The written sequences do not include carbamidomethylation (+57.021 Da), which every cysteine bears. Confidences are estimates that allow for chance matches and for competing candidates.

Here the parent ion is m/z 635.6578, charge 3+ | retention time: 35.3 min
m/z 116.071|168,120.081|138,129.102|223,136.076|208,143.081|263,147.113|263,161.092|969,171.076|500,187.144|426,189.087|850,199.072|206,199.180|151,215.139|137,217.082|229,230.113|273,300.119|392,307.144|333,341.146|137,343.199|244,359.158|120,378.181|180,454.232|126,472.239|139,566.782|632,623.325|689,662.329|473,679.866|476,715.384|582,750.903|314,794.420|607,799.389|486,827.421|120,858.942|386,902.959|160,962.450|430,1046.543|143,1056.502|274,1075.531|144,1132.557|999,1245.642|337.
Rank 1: TSESAALIGLYHGQVACK
Estimated confidence: 99%
Mods: only the fixed ones
Theoretical neutral mass: 1903.9462 Da
Explained intensity: 85%
Backbone bonds with an ion: 14 of 17
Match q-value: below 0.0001
Stretches of unproven order: T1-S2, G13-V15
Fragment matches:
m/z 116.071|168 <unknown>,120.081|138 <unknown>,129.102|223 <y1-H2O>,136.076|208 <imm(Y)>,143.081|263 <AA internal>,147.113|263 <y1>,161.092|969 <a2>,171.076|500 <b2-H2O>,187.144|426 <unknown>,189.087|850 <b2>,199.072|206 <SE-H2O internal>,199.180|151 <unknown>,215.139|137 <unknown>,217.082|229 <SE internal>,230.113|273 <SAA internal>,300.119|392 <b3-H2O>,307.144|333 <y2>,341.146|137 <unknown>,343.199|244 <SAAL internal>,359.158|120 <ESAA internal>,378.181|180 <y3>,454.232|126 <unknown>,472.239|139 <unknown>,566.782|632 <y10 2+>,623.325|689 <y11 2+>,662.329|473 <y6>,679.866|476 <y12 2+>,715.384|582 <y13 2+>,750.903|314 <y14 2+>,794.420|607 <y15 2+>,799.389|486 <y7>,827.421|120 <unknown>,858.942|386 <y16 2+>,902.959|160 <unknown>,962.450|430 <y8>,1046.543|143 <unknown>,1056.502|274 <unknown>,1075.531|144 <y9>,1132.557|999 <y10>,1245.642|337 <y11>.

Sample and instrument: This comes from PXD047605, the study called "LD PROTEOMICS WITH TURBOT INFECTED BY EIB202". The sample material stems from Scophthalmus maximus. Sample conditions: material: liver lipid droplets; time: 48 hours post-injection; treatment: PBS injection (control). Proteins were proteolysed with trypsin. Acquired on Q Exactive HF with HCD.